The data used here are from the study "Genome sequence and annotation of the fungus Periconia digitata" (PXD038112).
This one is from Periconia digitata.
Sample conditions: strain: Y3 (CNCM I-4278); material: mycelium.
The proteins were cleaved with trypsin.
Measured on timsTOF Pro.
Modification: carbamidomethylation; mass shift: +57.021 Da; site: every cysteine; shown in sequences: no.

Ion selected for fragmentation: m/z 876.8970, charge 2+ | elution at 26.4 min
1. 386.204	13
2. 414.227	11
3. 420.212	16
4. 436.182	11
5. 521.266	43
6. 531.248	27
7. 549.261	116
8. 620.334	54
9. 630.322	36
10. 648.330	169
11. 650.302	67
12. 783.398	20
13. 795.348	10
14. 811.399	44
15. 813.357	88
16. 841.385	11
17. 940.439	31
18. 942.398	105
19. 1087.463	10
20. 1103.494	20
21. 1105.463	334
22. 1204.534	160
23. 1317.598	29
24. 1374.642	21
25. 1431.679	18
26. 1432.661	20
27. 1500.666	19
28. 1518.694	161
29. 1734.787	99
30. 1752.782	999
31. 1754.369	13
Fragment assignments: y4 = 420.212 | b5 = 436.182 | b6-H2O = 531.248 | b6 = 549.261 | b7-H2O = 630.322 | b7 = 648.330 | y6 = 650.302 | a8 = 783.398 | y7-H2O = 795.348 | b8 = 811.399 | y7 = 813.357 | y15^2 = 841.385 | b9 = 940.439 | y8 = 942.398 | y9-H2O = 1087.463 | b10 = 1103.494 | y9 = 1105.463 | b11 = 1204.534 | y11 = 1317.598 | y12 = 1374.642 | y13 = 1431.679 | y14-H2O = 1500.666 | y14 = 1518.694 | parent = 1752.782
Assignment: AYSGGLVYEYTEEGSK (firm, 99%)
Intensity explained: 91%
Bonds covered: 12 of 15
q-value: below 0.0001
Species: Periconia digitata